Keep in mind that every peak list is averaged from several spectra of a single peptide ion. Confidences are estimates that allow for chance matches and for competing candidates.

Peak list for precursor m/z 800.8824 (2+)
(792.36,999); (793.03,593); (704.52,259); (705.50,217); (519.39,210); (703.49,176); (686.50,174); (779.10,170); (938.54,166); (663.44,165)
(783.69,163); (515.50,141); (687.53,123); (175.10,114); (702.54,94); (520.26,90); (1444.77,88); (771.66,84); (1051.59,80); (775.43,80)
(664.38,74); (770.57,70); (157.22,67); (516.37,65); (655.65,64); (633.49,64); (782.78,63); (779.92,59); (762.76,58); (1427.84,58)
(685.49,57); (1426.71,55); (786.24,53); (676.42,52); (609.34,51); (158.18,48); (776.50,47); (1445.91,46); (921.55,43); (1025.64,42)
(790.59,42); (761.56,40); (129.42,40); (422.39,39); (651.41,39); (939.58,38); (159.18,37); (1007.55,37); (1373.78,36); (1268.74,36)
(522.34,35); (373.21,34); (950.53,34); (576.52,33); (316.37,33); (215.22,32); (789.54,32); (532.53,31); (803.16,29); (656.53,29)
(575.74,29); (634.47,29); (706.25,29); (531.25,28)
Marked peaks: b9 (938.54); y6 (663.44); y1 (175.10); y14 (1444.77); y10 (1051.59); y7-NH3 (775.43); y6 13C (664.38); y1-H2O (157.22); b6-H2O (633.49); y7-NH3 13C (776.50); y14 13C (1445.91); b9-NH3 (921.55); b10 (1025.64); b4 (422.39); b6 (651.41); b9 13C (939.58); imm W (159.18); b10-H2O (1007.55); y13 (1373.78); b12 (1268.74); a5 (522.34); y4-NH3 (373.21); y9 (950.53); y5 (576.52); y2-NH3 (215.22)
Peptide call: RAGHQTSAESWGTGR
Conf.: very strong, 99%
Other contenders: nothing close
Mods: none; Calculated mass: 1599.7502 Da; Matched intensity: 25%; Backbone bonds with an ion: 9 of 14; Residues the ladder does not order: G3-H4, S7-E9, W11-G12, T13-G14

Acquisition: The sample is from Zea mays. Precursors were fragmented using HCD. Fragment masses are of low resolution, good to about 0.5 m/z.